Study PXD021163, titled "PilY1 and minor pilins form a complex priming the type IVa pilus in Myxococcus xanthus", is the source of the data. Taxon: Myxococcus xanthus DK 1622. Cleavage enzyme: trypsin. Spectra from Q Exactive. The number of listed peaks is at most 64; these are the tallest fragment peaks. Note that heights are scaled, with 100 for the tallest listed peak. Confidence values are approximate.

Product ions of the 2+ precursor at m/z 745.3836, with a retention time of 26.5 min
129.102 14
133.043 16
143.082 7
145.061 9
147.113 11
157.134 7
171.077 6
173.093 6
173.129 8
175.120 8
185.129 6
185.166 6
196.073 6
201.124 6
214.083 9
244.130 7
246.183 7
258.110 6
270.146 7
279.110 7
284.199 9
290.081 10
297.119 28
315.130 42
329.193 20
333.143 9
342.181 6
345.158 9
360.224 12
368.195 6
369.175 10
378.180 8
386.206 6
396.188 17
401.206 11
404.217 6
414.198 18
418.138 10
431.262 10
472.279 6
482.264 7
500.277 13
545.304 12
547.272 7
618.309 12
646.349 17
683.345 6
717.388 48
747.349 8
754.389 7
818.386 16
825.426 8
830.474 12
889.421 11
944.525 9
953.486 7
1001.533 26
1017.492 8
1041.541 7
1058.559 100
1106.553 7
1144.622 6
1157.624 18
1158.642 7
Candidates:
1. GSSTVGGNIATNAGGVK	high
Modified residues: none
Mass error: -0.4 ppm
Species: Myxococcus xanthus
Order taken from the database: G1-S2, S3-T4
Marked peaks:
mz,ion
147.113,y1
246.183,y2
360.224,y4
431.262,y5
545.304,y6
646.349,y7
717.388,y8
830.474,y9
944.525,y10
1001.533,y11
1058.559,y12
1157.624,y13
145.061,b2
333.143,b4
129.102,y1-H2O
1041.541,y12-NH3
214.083,b3-H2O
315.130,b4-H2O
414.198,b5-H2O
173.093,internal-AT
173.129,internal-TV-CO
201.124,internal-TV
Apparently also in the isolation window: ALC(+57.02)EQAAEAAM(+15.99)PGR (2+), giving y1 175.120, b2 185.129, y3 329.193, b3 345.158, y7 747.349, y8 818.386, y9 889.421